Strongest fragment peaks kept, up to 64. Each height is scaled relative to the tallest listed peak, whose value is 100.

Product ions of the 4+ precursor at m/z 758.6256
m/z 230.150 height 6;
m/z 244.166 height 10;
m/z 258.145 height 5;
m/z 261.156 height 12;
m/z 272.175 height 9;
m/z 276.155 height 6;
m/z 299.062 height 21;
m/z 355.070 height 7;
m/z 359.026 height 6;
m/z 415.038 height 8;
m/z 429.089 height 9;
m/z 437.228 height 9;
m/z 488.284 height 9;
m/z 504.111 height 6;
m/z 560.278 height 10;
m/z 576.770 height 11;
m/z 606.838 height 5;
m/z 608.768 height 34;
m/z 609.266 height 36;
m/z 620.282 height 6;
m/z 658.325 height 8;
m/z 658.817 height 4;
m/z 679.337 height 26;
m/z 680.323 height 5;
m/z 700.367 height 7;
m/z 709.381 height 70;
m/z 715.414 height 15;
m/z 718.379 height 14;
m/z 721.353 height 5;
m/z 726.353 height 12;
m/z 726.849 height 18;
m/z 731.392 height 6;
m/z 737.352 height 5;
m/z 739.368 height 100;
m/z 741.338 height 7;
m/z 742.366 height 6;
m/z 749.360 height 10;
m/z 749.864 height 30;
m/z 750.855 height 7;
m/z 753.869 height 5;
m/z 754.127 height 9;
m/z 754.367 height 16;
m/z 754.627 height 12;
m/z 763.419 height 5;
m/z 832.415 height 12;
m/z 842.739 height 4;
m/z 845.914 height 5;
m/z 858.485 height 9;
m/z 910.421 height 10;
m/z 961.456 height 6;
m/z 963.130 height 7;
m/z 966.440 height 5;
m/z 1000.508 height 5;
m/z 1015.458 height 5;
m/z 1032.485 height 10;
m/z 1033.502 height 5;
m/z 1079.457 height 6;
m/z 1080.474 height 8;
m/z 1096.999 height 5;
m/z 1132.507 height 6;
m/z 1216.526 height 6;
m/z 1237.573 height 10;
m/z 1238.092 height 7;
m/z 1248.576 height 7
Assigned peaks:
y(2)	261.156
y(4)	488.284
y(6)	718.379
y(7)	832.415
y(8)	961.456
y(9)	1032.485
y(11)	1248.576
y(15)++	845.914
y(16)++	910.421
y(20)++	1132.507
y(22)++	1237.573
b(11)++	606.838
b(18)++	1000.508
y(6)-H2O	700.367
y(9)-NH3	1015.458
y(17)-NH3++	966.440
precursor-H2O++++	754.127
precursor-NH3++++	754.367
Leading candidate: KSLTKPLAEN[Deamidated]EEGEKQSEAENTEQVNK (prob. 0.75)
Observed mass: 3030.473 Da

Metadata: The study covers Homo sapiens and Mus musculus. The protease used was trypsin. Instrument = Q Exactive.